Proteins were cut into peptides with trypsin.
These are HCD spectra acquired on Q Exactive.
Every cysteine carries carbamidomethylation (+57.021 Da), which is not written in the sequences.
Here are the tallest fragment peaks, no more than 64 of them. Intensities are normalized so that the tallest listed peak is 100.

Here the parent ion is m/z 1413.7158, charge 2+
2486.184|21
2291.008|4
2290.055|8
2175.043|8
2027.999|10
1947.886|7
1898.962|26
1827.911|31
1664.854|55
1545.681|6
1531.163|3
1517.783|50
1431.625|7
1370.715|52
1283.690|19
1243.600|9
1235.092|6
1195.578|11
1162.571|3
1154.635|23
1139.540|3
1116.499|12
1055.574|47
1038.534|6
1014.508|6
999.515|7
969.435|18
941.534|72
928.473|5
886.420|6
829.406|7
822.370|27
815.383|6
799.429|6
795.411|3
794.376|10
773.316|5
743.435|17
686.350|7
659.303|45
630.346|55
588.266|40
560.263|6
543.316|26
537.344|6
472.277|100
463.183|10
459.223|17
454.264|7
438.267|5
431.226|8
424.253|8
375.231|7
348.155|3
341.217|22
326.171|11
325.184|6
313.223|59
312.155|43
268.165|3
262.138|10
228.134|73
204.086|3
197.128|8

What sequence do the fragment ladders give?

Precursor neutral mass is 2825.417 Da (m/z 1413.7158, charge state 2+).

Start at 19.018 (water plus a proton) and follow the y series from the C-terminus:
y2 262.138: +243.120 = a mass that would fit D + K, or G + W, or R + S
y3 375.231: +113.093 = L/I
y4 472.277: +97.046 = P
y5 543.316: +71.039 = A
y6 630.346: +87.030 = S
y7 743.435: +113.089 = L/I
y9 941.534: +198.099 = a mass that would fit P + T
y10 1055.574: +114.040 = N
y11 1154.635: +99.061 = V
y12 1283.690: +129.055 = E
y13 1370.715: +87.025 = S
y14 1517.783: +147.068 = F
y15 1664.854: +147.071 = F
y16 1827.911: +163.057 = Y
y17 1898.962: +71.051 = A
y18 2027.999: +129.037 = E
Subtracting the last y ion from MH+: 798.43 = a gap that this step does not resolve

From the N-terminus, the b series, with one proton (1.007) as its origin:
b ion 228.134: +227.127 = a mass that would fit A + R, or L/I + N, or Q + V
b ion 341.217: +113.083 = L/I
b ion 438.267: +97.050 = P
b ion 537.344: +99.077 = V
b ion 799.429: +262.085 = a mass that would fit D + F, or M + M
b ion 928.473: +129.044 = E
b ion 999.515: +71.042 = A
b ion 1162.571: +163.056 = Y

These steps get as far as <227.127>LPV<262.085>EAYFFSEVN<198.099>LSAPL<243.120>, leaving the gaps open. L is written for L/I.

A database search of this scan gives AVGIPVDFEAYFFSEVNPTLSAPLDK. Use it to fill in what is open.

- AVG: calculated 227.127, observed 227.127
- DF: calculated 262.095, observed 262.085
- PT: calculated 198.100, observed 198.099
- DK: calculated 243.122, observed 243.120
The whole peptide comes to 2825.416 Da, against 2825.417 measured.

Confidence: firm, 99%
Ion assignments: 262.138 [y2+]; 375.231 [y3+]; 472.277 [y4+]; 543.316 [y5+]; 630.346 [y6+]; 743.435 [y7+]; 941.534 [y9+]; 1055.574 [y10+]; 1154.635 [y11+]; 1283.690 [y12+]; 1370.715 [y13+]; 1517.783 [y14+]; 1664.854 [y15+]; 1827.911 [y16+]; 1898.962 [y17+]; 2027.999 [y18+]; 1014.508 [y18++]; 2175.043 [y19+]; 2290.055 [y20+]; 2486.184 [y22+]; 1243.600 [y22++]; 228.134 [b3+]; 341.217 [b4+]; 438.267 [b5+]; 537.344 [b6+]; 799.429 [b8+]; 928.473 [b9+]; 999.515 [b10+]; 1162.571 [b11+]; 454.264 [y4-H2O+]; 1038.534 [y10-NH3+]; 1235.092 [y22-NH3++]; 313.223 [a4+]; 197.128 [int PV]; 268.165 [int GIP]; 312.155 [int PVD]; 326.171 [int PLD]; 348.155 [int FEA]; 459.223 [int PVDF]; 463.183 [int DFEA]; 588.266 [int PVDFE]; 659.303 [int PVDFEA]